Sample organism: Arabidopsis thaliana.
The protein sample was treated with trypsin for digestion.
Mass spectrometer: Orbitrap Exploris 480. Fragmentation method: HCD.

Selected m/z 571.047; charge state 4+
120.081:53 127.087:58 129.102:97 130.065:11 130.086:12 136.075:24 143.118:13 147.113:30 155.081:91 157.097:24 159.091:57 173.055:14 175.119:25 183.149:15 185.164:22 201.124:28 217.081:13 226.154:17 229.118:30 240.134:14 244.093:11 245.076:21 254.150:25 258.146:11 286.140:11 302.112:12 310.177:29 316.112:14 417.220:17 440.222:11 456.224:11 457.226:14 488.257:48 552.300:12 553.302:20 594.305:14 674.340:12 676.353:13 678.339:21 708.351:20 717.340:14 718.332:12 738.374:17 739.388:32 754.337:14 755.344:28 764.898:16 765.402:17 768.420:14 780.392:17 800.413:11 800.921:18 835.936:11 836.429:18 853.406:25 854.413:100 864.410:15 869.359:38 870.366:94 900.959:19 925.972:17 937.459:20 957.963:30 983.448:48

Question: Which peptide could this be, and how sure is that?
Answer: GPVIDEAALVEHLKENPM(+15.99)FR
Estimated probability: 99%

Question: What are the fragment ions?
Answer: 155.081 = b2, 127.087 = a2, 120.081 = imm. F, 957.963 = y16++, 254.150 = b3, 175.119 = y1, 937.459 = y7, 708.351 = y11++, 800.921 = y13++ isotope, 226.154 = a3, 925.972 = y16-CH4SO++, 765.402 = y12++ isotope, 764.898 = y12++, 594.305 = y9++, 316.112 = int DEA, 768.420 = y13-CH4SO++, 457.226 = int VIDE, 835.936 = y14++, 800.413 = y13++

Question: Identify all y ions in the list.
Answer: y1, y7, y9, y11, y12, y13, y14 and y16.

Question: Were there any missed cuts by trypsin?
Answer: Missed cleavage count: 1; located after K14.

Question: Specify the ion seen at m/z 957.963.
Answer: At m/z 957.963: y16++, corresponding to the last 16 residues (DEAALVEHLKENPMFR), charge 2+.